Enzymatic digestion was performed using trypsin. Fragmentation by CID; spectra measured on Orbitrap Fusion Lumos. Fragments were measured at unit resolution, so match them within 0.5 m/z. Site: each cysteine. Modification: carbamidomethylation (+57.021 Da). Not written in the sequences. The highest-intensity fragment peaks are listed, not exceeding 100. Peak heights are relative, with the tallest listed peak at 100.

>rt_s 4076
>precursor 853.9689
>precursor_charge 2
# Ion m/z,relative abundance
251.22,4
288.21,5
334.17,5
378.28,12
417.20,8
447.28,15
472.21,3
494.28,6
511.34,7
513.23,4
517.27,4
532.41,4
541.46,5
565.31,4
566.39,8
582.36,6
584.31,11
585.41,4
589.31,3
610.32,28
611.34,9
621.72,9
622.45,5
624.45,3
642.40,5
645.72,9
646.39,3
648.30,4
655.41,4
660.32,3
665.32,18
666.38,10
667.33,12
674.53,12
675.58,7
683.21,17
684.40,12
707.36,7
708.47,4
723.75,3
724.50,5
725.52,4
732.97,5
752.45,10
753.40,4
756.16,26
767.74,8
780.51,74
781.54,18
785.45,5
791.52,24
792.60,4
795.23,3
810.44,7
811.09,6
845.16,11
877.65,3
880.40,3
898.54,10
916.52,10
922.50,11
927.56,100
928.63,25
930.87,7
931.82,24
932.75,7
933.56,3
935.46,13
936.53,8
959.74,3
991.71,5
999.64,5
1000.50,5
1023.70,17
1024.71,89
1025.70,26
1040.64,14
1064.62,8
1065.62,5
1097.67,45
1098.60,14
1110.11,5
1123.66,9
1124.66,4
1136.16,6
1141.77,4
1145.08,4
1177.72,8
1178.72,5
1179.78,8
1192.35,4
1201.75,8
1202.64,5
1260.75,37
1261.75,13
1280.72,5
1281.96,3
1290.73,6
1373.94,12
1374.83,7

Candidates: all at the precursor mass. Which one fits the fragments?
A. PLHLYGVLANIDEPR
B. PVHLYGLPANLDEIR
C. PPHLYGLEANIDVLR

B

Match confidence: 99%
Peak labels: y2 at 288.21, b3 at 334.17, b4 at 447.28, y4 at 532.41, a5 at 582.36, b5 at 610.32, b5 iso1 at 611.34, b6 at 667.33, y13²⁺ at 756.16, b7 at 780.51, b7 iso1 at 781.54, precursor-H2O²⁺ at 845.16, b8 at 877.65, y8 at 927.56, y8 iso1 at 928.63, y9-NH3 at 1023.70, y9 at 1040.64, y10 at 1097.67, y10 iso1 at 1098.60, y11 at 1260.75, y11 iso1 at 1261.75, b12 at 1290.73, y12 at 1373.94, y12 iso1 at 1374.83